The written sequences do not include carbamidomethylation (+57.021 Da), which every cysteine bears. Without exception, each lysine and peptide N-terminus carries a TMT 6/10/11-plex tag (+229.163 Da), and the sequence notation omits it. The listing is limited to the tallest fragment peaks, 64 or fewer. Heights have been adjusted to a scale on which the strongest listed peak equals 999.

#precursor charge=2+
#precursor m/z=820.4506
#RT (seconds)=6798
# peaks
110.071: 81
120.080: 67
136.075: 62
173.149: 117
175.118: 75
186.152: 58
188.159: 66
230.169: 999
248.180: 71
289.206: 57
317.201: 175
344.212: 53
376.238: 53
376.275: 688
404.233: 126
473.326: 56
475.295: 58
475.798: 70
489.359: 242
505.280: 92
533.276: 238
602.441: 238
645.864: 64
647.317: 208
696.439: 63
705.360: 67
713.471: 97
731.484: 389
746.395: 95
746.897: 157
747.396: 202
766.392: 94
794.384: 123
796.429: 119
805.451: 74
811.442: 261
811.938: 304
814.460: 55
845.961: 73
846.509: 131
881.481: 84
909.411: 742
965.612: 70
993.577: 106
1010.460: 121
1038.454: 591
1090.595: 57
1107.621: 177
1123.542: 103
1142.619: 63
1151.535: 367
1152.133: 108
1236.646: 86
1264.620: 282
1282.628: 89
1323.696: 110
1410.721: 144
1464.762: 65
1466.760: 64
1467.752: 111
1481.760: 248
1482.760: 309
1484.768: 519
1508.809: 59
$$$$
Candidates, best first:
1) SSENFDELLK (99%)
Chemical formula: C67[13C]8H120N14[15N]2O24
Monoisotopic mass: 1638.8870 Da
Precursor error: -0.2 ppm
Share of listed intensity explained: 66%
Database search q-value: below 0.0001
Observed mass: 1638.887 Da
Stretches of unproven order: none
Peak annotations: 230.169 intact tag, 909.411 b6, 376.275 y1, 1038.454 b7, 731.484 y4, 1151.535 b8, 811.938 precursor-NH3++, 1264.620 b9, 811.442 precursor-H2O++, 489.359 y2, 533.276 b3, 602.441 y3, 647.317 b4, 1107.621 y7, 317.201 b1, 846.509 y5, 404.233 b2, 794.384 b5, 1010.460 a7, 1323.696 y9, 993.577 y6, 1123.542 a8, 713.471 y4-H2O, 766.392 a5, 505.280 a3, 120.080 Imm-F, 1090.595 y7-NH3, 289.206 a1, 376.238 a2

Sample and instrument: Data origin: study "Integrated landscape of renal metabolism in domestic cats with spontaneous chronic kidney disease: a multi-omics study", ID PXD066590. The analysed material came from Felis catus. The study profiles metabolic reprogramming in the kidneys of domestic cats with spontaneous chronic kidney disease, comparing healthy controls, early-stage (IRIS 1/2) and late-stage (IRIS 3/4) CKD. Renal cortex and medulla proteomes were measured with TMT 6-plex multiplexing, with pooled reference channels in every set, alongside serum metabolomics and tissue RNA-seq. Conditions of this sample: material: kidney cortex. The digestion used trypsin. The peptides were measured on Orbitrap Fusion Lumos.